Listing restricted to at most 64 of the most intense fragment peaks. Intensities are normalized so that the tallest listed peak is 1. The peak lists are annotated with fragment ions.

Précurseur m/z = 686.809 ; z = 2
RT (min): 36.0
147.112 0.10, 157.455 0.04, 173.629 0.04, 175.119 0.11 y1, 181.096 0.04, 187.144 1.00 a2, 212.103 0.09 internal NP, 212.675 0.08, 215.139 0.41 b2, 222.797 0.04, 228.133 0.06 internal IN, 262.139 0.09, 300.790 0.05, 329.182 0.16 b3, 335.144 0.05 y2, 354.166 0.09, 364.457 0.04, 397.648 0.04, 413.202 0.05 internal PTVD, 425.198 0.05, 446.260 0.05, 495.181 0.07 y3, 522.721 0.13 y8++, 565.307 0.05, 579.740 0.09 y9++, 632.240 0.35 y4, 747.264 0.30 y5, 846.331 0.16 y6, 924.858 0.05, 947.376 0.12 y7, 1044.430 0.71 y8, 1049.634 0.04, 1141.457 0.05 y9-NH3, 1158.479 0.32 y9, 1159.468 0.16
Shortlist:
* TINPTVDHC(cam)C(cam)R [very strong]
Modifications: carbamidomethylation on C9 and carbamidomethylation on C10
Formula: C54H89N19O19S2
Intensity explained: 80%
Bonds covered: 9 of 10
Protein match: Afamin (Afm, P36953)
Species: Rattus norvegicus
Residues whose order the peaks leave open: T1-I2

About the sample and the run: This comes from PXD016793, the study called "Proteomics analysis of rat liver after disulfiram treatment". In terms of species, the sample is from Rattus norvegicus. Experimental condition: strain: Sprague-Dawley; material: liver; treatment: disulfiram; dose: 100 mg/kg body weight; medium: standard diet; time: 12 weeks. The enzyme used for digestion was trypsin. The fragmentation method was HCD, and the measurements were made on Q Exactive.